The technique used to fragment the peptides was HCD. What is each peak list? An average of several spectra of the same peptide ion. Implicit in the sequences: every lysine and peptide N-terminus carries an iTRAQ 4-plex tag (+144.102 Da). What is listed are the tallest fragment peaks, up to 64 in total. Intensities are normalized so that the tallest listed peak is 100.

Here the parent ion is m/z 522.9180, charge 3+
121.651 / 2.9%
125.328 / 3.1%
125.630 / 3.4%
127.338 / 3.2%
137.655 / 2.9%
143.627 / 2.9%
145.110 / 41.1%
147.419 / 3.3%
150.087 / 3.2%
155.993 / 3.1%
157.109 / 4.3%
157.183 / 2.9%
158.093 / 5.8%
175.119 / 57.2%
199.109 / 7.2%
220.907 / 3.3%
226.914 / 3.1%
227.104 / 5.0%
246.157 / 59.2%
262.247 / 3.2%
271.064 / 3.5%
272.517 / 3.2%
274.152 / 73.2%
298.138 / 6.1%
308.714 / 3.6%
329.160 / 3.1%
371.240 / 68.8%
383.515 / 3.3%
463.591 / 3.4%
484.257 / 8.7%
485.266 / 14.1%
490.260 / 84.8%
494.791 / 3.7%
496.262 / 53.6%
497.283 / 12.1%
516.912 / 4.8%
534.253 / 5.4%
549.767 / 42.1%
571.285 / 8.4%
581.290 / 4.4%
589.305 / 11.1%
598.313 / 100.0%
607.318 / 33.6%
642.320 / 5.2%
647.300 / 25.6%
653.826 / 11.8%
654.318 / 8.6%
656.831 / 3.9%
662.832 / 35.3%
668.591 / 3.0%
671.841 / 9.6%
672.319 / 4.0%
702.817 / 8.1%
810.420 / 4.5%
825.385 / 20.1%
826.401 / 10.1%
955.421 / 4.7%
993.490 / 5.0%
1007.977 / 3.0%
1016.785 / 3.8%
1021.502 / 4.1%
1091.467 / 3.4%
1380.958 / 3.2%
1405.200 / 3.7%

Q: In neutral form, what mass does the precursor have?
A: M = (m/z − 1.00728) × 3 = 1565.732 Da.

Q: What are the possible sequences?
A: EPEAASSRGS(+79.97)PVR 95%

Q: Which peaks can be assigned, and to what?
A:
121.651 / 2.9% n/a
125.328 / 3.1% n/a
125.630 / 3.4% n/a
127.338 / 3.2% n/a
137.655 / 2.9% n/a
143.627 / 2.9% n/a
145.110 / 41.1% whole tag
147.419 / 3.3% n/a
150.087 / 3.2% n/a
155.993 / 3.1% n/a
157.109 / 4.3% y1-18
157.183 / 2.9% n/a
158.093 / 5.8% y1-17
175.119 / 57.2% y1
199.109 / 7.2% int PE-28
220.907 / 3.3% n/a
226.914 / 3.1% n/a
227.104 / 5.0% int PE
246.157 / 59.2% a1
262.247 / 3.2% n/a
271.064 / 3.5% n/a
272.517 / 3.2% n/a
274.152 / 73.2% b1
298.138 / 6.1% y5^2
308.714 / 3.6% n/a
329.160 / 3.1% n/a
371.240 / 68.8% y3
383.515 / 3.3% n/a
463.591 / 3.4% n/a
484.257 / 8.7% n/a
485.266 / 14.1% y10-98^2
490.260 / 84.8% p-98^3
494.791 / 3.7% n/a
496.262 / 53.6% n/a
497.283 / 12.1% y5-98
516.912 / 4.8% p-18^3
534.253 / 5.4% y10^2
549.767 / 42.1% b10-98^2
571.285 / 8.4% b4
581.290 / 4.4% n/a
589.305 / 11.1% n/a
598.313 / 100.0% n/a
607.318 / 33.6% n/a
642.320 / 5.2% b5
647.300 / 25.6% n/a
653.826 / 11.8% n/a
654.318 / 8.6% n/a
656.831 / 3.9% n/a
662.832 / 35.3% n/a
668.591 / 3.0% n/a
671.841 / 9.6% n/a
672.319 / 4.0% n/a
702.817 / 8.1% n/a
810.420 / 4.5% n/a
825.385 / 20.1% n/a
826.401 / 10.1% n/a
955.421 / 4.7% n/a
993.490 / 5.0% n/a
1007.977 / 3.0% n/a
1016.785 / 3.8% n/a
1021.502 / 4.1% n/a
1091.467 / 3.4% n/a
1380.958 / 3.2% n/a
1405.200 / 3.7% n/a

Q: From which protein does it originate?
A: Ubiquitin carboxyl-terminal hydrolase 39 (Usp39, Q3TIX9), residues 37 to 49.

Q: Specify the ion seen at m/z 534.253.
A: Ion y10^2 is the peak at m/z 534.253: the last 10 residues (AASSRGSPVR), charge 2+.

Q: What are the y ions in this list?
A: y1, y3, y5 and y10.

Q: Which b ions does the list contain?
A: b1, b4 and b5.